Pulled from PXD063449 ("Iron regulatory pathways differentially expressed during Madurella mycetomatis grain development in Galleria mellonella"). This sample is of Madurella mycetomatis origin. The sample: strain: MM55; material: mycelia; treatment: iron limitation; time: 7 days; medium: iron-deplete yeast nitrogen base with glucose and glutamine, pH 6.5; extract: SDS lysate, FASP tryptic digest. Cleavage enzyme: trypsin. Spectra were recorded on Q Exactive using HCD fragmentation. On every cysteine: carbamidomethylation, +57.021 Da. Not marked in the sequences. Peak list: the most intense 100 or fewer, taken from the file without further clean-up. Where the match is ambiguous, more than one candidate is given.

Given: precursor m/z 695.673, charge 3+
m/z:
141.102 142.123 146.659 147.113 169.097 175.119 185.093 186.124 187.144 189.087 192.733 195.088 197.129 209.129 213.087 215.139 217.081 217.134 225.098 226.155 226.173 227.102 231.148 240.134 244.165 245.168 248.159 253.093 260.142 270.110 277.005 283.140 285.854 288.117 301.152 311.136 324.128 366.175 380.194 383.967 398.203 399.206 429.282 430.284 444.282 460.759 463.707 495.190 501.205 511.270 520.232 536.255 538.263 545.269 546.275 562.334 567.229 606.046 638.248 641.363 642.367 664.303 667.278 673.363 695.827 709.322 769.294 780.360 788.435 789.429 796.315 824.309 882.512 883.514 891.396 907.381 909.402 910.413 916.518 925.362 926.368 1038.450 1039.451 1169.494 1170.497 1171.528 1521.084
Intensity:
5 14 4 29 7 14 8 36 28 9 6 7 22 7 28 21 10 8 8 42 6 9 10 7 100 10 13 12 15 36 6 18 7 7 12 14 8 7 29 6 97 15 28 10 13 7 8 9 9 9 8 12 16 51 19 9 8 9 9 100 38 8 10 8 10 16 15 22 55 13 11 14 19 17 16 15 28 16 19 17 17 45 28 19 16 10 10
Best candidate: ITADHGNAEEMKFPDGKPK (99%)
Mods: none
Formula: C90H141N25O30S
Cleavages seen: 12 of 18
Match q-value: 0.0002
Annotation:
y1	147.11
a2	187.14
b2-H2O	197.13
b2	215.14
y2-H2O	226.16
y2	244.17
y2 iso1	245.17
int PDG	270.11
int TAD	288.12
int DGK	301.15
int ADH	324.13
int PDGK	398.20
int PDGK iso1	399.21
y4	429.28
y4 iso1	430.28
int EMKF	536.26
b5	538.26
y6	641.36
y6 iso1	642.37
b7	709.32
b8	780.36
y7	788.44
b9-H2O	891.40
b9	909.40
b9 iso1	910.41
y8	916.52
b10	1038.45
b10 iso1	1039.45
b11	1169.49
b11 iso1	1170.50